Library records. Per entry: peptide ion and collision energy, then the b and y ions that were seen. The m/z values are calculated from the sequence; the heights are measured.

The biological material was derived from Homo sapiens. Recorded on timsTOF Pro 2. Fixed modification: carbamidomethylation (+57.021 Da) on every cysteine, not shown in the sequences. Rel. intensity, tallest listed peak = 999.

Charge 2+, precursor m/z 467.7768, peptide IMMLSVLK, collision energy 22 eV
245.132 134 b2+
376.172 149 b3+
446.297 333 y4+
489.256 69 b4+
559.381 325 y5+
690.422 999 y6+
788.441 151 b7+
821.462 606 y7+

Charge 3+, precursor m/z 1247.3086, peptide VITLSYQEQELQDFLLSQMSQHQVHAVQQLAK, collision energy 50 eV
314.207 316 b3+
427.292 915 b4+
514.324 593 b5+
677.387 271 b6+
737.400 999 y13++
757.457 135 y7+
805.445 284 b7+
934.488 335 b8+
1191.589 470 b10+
1218.626 264 y21++
1304.673 367 b11+
1310.142 548 b22++
1613.801 438 y27++

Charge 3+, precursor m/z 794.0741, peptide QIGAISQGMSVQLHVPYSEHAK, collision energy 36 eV
242.150 564 b2+
299.171 517 b3+
370.208 688 b4+
483.293 705 b5+
570.325 605 b6+
831.400 370 y7+
905.949 999 y16++
930.468 400 y8+
949.465 705 y17++
1006.007 276 y18++
1041.526 905 y19++
1067.527 394 y9+
1070.036 576 y20++